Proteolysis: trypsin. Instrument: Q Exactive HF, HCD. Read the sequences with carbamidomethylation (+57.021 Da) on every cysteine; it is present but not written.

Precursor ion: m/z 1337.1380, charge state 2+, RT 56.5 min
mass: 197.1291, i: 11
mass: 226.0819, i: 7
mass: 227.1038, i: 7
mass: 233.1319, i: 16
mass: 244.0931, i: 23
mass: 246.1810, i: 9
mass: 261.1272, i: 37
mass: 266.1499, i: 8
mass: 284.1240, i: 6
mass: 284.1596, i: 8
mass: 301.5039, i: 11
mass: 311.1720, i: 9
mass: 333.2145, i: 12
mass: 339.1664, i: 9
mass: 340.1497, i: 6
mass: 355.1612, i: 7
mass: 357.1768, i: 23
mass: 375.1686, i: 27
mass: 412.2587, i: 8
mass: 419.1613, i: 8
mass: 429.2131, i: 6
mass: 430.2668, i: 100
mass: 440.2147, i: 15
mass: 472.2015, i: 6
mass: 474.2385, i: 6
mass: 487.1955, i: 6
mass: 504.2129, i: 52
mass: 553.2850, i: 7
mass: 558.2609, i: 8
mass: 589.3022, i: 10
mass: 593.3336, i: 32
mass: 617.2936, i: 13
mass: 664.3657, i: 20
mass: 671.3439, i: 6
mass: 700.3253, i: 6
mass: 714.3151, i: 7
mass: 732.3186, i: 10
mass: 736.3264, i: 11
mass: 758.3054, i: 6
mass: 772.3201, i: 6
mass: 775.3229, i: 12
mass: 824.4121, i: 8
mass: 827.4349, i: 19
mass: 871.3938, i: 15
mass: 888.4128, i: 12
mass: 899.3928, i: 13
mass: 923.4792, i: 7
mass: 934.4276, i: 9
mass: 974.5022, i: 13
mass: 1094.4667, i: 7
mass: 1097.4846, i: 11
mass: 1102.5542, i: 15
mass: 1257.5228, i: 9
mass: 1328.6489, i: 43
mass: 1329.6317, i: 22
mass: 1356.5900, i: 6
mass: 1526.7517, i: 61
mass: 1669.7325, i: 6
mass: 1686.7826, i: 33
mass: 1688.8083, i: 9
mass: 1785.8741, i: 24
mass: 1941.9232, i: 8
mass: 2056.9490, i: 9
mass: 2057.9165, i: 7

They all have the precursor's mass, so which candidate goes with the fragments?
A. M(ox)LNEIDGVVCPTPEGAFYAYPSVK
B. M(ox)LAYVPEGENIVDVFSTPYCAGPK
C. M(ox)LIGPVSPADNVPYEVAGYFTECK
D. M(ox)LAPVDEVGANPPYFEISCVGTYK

M(ox)LNEIDGVVCPTPEGAFYAYPSVK, labeled A. Count the b and y ions that match: 20 for A, 1 for B, 2 for C and 2 for D.

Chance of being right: 99%
Matched peaks: 197.1291: b2-64, 226.0819: int NE-18, 227.1038: int PE, 233.1319: a2, 244.0931: int NE, 246.1810: y2, 261.1272: b2, 266.1499: int PSV-18, 284.1240: int PEG, 284.1596: int PSV, 311.1720: b3-64, 333.2145: y3, 339.1664: int LNE-18, 355.1612: int PEGA, 357.1768: int LNE, 375.1686: b3, 412.2587: y4-18, 430.2668: y4, 440.2147: b4-64, 472.2015: int NEID, 504.2129: b4, 589.3022: a5, 593.3336: y5, 617.2936: b5, 664.3657: y6, 714.3151: b6-18, 732.3186: b6, 772.3201: b7-17, 824.4121: b8-64, 827.4349: y7, 871.3938: b8-17, 888.4128: b8, 923.4792: b9-64, 974.5022: y8, 1102.5542: y10, 1328.6489: y12, 1526.7517: y14, 1669.7325: y15-17, 1686.7826: y15, 1785.8741: y16, 1941.9232: y18, 2056.9490: y19